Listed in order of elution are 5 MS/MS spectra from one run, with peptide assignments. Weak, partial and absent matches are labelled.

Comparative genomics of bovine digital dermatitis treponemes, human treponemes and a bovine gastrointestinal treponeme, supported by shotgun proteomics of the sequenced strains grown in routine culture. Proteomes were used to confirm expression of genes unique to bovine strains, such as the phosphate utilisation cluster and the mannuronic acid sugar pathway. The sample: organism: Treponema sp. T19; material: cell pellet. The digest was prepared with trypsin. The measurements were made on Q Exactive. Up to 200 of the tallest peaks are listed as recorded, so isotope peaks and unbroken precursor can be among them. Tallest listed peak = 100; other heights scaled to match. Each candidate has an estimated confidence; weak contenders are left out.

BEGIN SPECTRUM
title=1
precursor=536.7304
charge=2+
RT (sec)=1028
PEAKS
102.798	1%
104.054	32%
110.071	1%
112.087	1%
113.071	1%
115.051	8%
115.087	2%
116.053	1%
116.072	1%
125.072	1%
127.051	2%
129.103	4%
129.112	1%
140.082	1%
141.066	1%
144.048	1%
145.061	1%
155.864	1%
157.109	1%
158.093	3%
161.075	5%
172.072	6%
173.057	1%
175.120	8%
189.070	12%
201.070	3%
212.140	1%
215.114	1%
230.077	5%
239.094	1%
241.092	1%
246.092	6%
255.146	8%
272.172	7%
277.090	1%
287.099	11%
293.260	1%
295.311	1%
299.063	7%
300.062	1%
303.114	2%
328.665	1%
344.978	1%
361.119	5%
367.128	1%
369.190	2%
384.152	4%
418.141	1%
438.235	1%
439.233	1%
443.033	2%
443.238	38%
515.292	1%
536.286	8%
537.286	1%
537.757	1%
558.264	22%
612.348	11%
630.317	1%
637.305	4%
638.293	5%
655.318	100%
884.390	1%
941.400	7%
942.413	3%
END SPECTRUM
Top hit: MGGGDPN[+0.9840]GNPR 99%
Modified residues: deamidation on N7; Precursor error: +5.5 ppm; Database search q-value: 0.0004; From protein: Probable transcriptional regulatory protein HMPREF9195_01313 (HMPREF9195_01313, A0AA87TEU5); Location: 38-48
Labelled peaks: 104.054 immonium M, 112.087 immonium R-NH3, 115.051 int GG, 116.053 int GG iso1, 129.112 immonium R, 145.061 int GD-CO, 157.109 y1-H2O, 158.093 y1-NH3, 161.075 a2, 172.072 int GN, 173.057 int GD, 175.120 y1, 189.070 b2, 230.077 int GGD, 246.092 b3, 255.146 y2-NH3, 272.172 y2, 287.099 int N[+0.9840]GN, 303.114 b4, 369.190 y3-NH3, 384.152 int PN[+0.9840]GN, 418.141 b5, 443.238 y4, 558.264 y5, 638.293 y6-NH3, 655.318 y6, 884.390 y9

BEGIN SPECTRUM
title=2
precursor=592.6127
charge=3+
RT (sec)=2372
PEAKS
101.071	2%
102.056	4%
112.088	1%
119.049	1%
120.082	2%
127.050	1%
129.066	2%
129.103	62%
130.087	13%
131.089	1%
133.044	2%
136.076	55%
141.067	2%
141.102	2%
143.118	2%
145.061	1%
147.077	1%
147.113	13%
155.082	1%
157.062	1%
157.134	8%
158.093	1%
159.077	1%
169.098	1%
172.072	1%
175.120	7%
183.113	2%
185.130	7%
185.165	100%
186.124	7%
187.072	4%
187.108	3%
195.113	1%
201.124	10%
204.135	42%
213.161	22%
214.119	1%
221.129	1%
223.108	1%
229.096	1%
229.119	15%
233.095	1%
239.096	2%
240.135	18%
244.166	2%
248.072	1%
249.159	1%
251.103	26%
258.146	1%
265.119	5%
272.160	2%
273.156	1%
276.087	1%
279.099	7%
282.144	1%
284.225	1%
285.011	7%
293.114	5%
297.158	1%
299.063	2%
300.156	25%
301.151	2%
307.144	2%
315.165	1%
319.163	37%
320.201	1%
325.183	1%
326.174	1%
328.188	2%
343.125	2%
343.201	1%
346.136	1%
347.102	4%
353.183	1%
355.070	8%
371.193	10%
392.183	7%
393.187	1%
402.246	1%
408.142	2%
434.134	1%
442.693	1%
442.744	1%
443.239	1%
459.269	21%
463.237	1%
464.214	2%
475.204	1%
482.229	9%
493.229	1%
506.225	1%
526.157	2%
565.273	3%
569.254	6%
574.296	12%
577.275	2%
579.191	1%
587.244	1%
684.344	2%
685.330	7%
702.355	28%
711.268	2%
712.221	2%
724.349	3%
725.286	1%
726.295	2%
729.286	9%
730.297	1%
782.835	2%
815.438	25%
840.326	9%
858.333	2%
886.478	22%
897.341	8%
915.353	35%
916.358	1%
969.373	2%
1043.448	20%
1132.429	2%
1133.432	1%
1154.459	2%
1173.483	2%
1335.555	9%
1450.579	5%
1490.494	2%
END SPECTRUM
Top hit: LVIDYEKGEC[+57.0215]SYN[+0.9840]GK 99%
Modified residues: carbamidomethylation on C10 and deamidation on N13; Precursor error: +4.4 ppm; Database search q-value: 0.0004; From protein: Pyruvate, phosphate dikinase (HMPREF9195_01459, A0AA87NQM2); Location: 490-504
Labelled peaks: 102.056 immonium E, 129.103 y1-H2O, 130.087 y1-NH3, 131.089 y1-NH3 iso1, 133.044 immonium C(cam), 136.076 immonium Y, 147.113 y1, 159.077 int GE-CO, 185.165 a2, 186.124 y2-H2O, 187.072 int GE, 187.108 y2-NH3, 201.124 int ID-CO, 204.135 y2, 213.161 b2, 223.108 int SY-CO, 229.119 int ID, 233.095 int SY-H2O, 240.135 int EK-H2O, 248.072 int C[+57.0215]S, 251.103 int SY, 258.146 int EK, 265.119 int YE-CO, 279.099 int DY, 293.114 int YE, 297.158 int EKG-H2O, 301.151 y3-H2O, 315.165 int EKG, 319.163 y3, 328.188 int VID, 347.102 int GEC[+57.0215], 392.183 int IDY, 393.187 int IDY iso1, 408.142 int DYE, 434.134 int GEC[+57.0215]S, 464.214 y4-H2O, 482.229 y4, 569.254 y5, 729.286 y6, 730.297 y6 iso1, 840.326 y7-H2O, 858.333 y7, 897.341 y8-H2O, 915.353 y8, 916.358 y8 iso1, 1043.448 y9, 1335.555 y11, 1450.579 y12

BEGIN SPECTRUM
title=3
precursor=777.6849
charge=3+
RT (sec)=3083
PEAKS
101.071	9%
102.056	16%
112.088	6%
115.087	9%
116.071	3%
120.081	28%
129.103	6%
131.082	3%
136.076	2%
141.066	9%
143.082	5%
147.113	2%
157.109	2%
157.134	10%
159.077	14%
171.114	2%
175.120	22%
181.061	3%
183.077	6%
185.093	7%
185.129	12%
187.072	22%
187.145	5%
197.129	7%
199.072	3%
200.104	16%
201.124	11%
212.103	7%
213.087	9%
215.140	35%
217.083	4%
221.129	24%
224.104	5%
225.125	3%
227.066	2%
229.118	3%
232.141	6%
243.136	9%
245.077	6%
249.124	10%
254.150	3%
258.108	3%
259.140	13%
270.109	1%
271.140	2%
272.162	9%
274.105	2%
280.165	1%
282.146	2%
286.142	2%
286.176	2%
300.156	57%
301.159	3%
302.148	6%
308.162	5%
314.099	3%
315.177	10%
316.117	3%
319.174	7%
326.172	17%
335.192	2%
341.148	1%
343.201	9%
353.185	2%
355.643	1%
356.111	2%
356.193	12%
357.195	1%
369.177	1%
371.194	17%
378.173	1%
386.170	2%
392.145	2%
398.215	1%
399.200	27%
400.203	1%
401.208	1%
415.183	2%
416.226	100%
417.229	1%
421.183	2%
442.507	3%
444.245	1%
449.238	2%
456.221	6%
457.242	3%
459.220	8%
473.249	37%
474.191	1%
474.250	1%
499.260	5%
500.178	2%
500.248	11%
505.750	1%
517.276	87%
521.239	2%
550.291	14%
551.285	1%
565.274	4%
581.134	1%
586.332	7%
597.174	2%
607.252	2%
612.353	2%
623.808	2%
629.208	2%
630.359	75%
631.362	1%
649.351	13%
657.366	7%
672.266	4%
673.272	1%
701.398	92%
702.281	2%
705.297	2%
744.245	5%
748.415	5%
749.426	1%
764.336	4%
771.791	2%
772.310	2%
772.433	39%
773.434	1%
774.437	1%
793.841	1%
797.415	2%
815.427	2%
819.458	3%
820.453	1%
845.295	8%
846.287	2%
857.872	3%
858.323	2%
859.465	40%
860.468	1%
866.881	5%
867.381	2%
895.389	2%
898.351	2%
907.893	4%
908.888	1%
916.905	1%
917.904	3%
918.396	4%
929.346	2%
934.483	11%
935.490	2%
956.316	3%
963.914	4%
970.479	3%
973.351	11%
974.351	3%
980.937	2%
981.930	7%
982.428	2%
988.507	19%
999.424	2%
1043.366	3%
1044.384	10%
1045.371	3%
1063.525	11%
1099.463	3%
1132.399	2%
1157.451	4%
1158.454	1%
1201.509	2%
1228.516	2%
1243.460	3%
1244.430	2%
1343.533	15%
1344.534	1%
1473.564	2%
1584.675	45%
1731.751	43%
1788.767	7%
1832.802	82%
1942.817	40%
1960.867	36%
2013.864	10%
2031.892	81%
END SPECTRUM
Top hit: ADIAQTFGSGEEDESAAITPSGR + a sodium ion in place of a proton (+21.982 Da) (site open) 90%
From protein: Cytoplasmic filament protein A (HMPREF9195_01618, A0AA87TEN0); Location: 601-623
Labelled peaks: 101.071 immonium Q, 102.056 immonium E, 112.088 immonium R-NH3, 115.087 int AA-CO, 120.081 immonium F, 143.082 int AA, 157.109 y1-H2O, 157.134 int IA-CO, 159.077 a2, 175.120 y1, 185.093 int PS, 185.129 int IA, 187.072 b2, 187.145 int IT-CO, 197.129 int IT-H2O, 199.072 int ES-H2O, 200.104 y4-NH3(2+), 201.124 int DI-CO, 215.140 int IT, 217.083 int ES, 221.129 int TF-CO, 227.066 int ED-H2O, 229.118 int DI, 232.141 y2, 245.077 int ED, 249.124 int TF, 259.140 y5(2+), 272.162 a3, 282.146 b3-H2O, 286.142 int TPS, 286.176 int AIT, 300.156 b3, 301.159 b3 iso1, 302.148 y3-NH3, 319.174 y3, 343.201 a4, 353.185 b4-H2O, 371.194 b4, 398.215 y4-H2O, 399.200 y4-NH3, 400.203 y4-NH3 iso1, 416.226 y4, 417.229 y4 iso1, 499.260 b5, 500.248 y5-NH3, 517.276 y5, 612.353 y6-H2O, 630.359 y6, 631.362 y6 iso1, 701.398 y7, 764.336 y15(2+), 772.433 y8, 773.434 y8 iso1, 774.437 y8 iso2, 857.872 y17-NH3(2+), 859.465 y9, 860.468 y9 iso1, 907.893 y18-H2O(2+), 916.905 y18(2+), 980.937 y19(2+), 988.507 y10, 1099.463 b11, 1228.516 b12, 1343.533 b13, 1344.534 b13 iso1, 1584.675 y16, 1731.751 y17, 1832.802 y18, 1960.867 y19, 2013.864 y20-H2O, 2031.892 y20

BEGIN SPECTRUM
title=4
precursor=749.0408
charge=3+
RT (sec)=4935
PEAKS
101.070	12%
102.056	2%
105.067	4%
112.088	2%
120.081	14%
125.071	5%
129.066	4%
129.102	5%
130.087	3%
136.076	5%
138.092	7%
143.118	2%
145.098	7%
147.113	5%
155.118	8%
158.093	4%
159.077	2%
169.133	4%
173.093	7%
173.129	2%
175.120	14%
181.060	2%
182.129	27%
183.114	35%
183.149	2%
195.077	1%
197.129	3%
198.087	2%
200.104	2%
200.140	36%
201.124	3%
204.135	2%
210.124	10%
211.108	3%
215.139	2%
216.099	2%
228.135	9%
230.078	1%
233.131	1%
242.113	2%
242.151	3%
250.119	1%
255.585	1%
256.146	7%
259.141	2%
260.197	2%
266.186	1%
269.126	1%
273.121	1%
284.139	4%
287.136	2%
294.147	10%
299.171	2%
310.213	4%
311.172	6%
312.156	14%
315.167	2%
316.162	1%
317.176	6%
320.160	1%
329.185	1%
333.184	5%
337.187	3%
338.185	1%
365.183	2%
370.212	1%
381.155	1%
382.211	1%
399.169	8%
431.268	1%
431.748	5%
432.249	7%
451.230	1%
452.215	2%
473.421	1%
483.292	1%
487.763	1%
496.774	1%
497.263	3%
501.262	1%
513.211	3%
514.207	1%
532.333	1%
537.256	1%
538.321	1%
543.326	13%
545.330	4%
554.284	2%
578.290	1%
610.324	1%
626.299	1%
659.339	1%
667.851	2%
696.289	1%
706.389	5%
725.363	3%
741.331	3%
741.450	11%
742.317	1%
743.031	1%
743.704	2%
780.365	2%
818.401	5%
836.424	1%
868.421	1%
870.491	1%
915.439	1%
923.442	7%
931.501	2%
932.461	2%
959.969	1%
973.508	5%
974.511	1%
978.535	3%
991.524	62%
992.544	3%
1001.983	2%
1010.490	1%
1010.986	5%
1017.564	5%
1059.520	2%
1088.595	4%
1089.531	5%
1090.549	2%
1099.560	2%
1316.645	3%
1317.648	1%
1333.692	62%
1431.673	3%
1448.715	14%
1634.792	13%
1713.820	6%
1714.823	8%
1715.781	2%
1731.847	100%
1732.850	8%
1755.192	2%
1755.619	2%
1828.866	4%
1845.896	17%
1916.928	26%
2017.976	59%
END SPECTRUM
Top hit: none found

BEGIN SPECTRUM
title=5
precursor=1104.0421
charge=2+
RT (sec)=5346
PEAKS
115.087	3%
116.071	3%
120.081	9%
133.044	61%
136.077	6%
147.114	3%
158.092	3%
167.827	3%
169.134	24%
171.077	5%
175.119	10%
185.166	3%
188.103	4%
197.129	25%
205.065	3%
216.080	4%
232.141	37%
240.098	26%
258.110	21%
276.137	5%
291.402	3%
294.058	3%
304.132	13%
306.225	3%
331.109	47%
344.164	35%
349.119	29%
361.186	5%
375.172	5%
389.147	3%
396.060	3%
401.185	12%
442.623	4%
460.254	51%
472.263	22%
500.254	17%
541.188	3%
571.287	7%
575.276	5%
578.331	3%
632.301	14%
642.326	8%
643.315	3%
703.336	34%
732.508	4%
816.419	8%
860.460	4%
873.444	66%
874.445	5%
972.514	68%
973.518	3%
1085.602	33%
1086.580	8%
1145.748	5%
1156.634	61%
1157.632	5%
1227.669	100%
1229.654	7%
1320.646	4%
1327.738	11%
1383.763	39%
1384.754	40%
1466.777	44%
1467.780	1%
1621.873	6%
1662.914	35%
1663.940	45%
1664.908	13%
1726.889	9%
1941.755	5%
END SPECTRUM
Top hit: STC[+57.0215]MPVM[+15.9949]GVAAIVGLAGDVEGR as its M+1 isotope 90% or STC[+57.0215]M[+15.9949]PVMGVAAIVGLAGDVEGR as its M+1 isotope 5%
Too few site-determining ions to place the modification firmly.
Modified residues: carbamidomethylation on C3 and oxidation on M7; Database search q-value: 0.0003
Labelled peaks for the first candidate: 133.044 immonium C(cam), 158.092 y1-NH3, 169.134 int PV-CO, 171.077 b2-H2O, 175.119 y1, 197.129 int PV, 205.065 int M[+15.9949]G, 232.141 y2, 304.132 int VM[+15.9949]G, 331.109 b3-H2O, 344.164 int PVM[+15.9949], 349.119 b3, 361.186 y3, 375.172 int M[+15.9949]GVA, 401.185 int PVM[+15.9949]G, 460.254 y4, 500.254 int PVM[+15.9949]GV, 575.276 y5, 632.301 y6, 703.336 y7, 816.419 y8, 873.444 y9, 874.445 y9 iso1, 972.514 y10, 973.518 y10 iso1, 1085.602 y11, 1156.634 y12, 1157.632 y12 iso1, 1227.669 y13, 1383.763 y15, 1384.754 y15 iso1, 1662.914 y18-CH4SO